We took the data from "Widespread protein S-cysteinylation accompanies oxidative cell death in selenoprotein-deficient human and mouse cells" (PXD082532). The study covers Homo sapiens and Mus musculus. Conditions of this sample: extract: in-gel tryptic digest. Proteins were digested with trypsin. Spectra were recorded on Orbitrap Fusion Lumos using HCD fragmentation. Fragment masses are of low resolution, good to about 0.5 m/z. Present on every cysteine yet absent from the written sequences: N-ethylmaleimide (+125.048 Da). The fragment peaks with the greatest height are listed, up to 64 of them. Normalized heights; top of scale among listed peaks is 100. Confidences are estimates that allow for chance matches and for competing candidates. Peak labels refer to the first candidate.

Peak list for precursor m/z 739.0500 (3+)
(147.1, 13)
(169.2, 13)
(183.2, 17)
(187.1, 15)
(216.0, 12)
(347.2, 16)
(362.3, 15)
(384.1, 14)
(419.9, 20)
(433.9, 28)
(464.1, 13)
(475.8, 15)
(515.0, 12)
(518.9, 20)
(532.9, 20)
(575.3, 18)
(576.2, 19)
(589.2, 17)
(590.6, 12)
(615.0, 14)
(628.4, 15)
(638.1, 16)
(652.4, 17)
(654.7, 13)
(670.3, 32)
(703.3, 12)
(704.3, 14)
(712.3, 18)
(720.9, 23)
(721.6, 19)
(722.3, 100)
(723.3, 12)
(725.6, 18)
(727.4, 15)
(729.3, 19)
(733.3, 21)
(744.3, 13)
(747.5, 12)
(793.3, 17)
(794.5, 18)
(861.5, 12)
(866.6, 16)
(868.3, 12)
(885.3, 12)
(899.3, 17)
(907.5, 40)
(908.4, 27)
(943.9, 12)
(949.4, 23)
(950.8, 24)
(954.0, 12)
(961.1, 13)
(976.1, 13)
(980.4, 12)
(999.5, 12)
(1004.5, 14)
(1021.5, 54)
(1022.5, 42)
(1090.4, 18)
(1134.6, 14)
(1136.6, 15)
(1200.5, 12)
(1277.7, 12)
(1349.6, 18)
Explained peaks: 147.1 is y1, 347.2 is y3, 575.3 is y5, 722.3 is y6, 793.3 is y7, 907.5 is y8, 1021.5 is y9, 1134.6 is y10, 1349.6 is y12, 670.3 is b5, 384.1 is b6^2, 866.6 is b7, 433.9 is b7^2, 654.7 is b11^2, 747.5 is b13^2, 885.3 is b15^2, 704.3 is y6-H2O, 1004.5 is y9-NH3, 652.4 is b5-H2O, 733.3 is precursor-H2O^3, 723.3 is y6 iso1, 908.4 is y8 iso1, 1022.5 is y9 iso1
Match: (+42.01)-LRKDDPVTNLNNAFEVAEK (medium); else LRK(+42.01)DDPVTNLNNAFEVAEK (very low)
Same sequence; the site is what is uncertain.
Neutral mass: 2214.128 Da